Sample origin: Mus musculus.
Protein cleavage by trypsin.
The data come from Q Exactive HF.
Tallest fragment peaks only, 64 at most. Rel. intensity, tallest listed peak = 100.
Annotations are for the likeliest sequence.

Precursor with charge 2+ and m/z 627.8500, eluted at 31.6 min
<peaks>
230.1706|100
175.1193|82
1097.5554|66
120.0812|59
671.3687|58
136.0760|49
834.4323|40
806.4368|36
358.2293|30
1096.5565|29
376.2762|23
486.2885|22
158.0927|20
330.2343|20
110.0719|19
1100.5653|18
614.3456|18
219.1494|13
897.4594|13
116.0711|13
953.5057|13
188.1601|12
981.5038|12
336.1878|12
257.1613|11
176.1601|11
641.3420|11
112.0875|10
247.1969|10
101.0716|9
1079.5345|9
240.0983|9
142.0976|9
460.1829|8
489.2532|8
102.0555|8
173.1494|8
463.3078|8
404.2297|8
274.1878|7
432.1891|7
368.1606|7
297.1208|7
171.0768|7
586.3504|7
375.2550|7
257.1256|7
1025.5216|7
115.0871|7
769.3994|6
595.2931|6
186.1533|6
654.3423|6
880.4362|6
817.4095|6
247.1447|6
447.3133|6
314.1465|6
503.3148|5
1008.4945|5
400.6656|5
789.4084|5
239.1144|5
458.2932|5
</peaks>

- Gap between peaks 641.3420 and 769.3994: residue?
  The peaks are 128.0574 apart, matching glutamine (Q) with residue mass 128.0586.

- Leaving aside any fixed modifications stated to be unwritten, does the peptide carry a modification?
  Yes, the peptide bears a TMT 6/10/11-plex tag on the N-terminus.

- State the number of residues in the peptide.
  Peptide length = 8 residues.

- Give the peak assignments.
  175.1193 [y1 +R], 274.1878 [y2 +V], 641.3420 [y5 +GYF], 769.3994 [y6 +Q], 897.4594 [y7 +Q], 358.2293 [b1 +[+229.1629]-Q], 486.2885 [b2 +Q], 614.3456 [b3 +Q], 671.3687 [b4 +G], 834.4323 [b5 +Y], 981.5038 [b6 +F], 158.0927 [y1-NH3], 257.1613 [y2-NH3], 404.2297 [y3-NH3], 880.4362 [y7-NH3], 654.3423 [b4-NH3], 817.4095 [b5-NH3], 330.2343 [a1], 458.2932 [a2], 586.3504 [a3], 806.4368 [a5], 953.5057 [a6], 219.1494 [internal-FV-CO], 247.1447 [internal-FV], 257.1256 [internal-QQ], 314.1465 [internal-QQG], 368.1606 [internal-GYF], 101.0716 [Imm-Q], 112.0875 [Imm-R-NH3], 120.0812 [Imm-F], 136.0760 [Imm-Y], 230.1706 [cleaved tag]

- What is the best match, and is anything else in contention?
  1) [+229.1629]-QQQGYFVR: high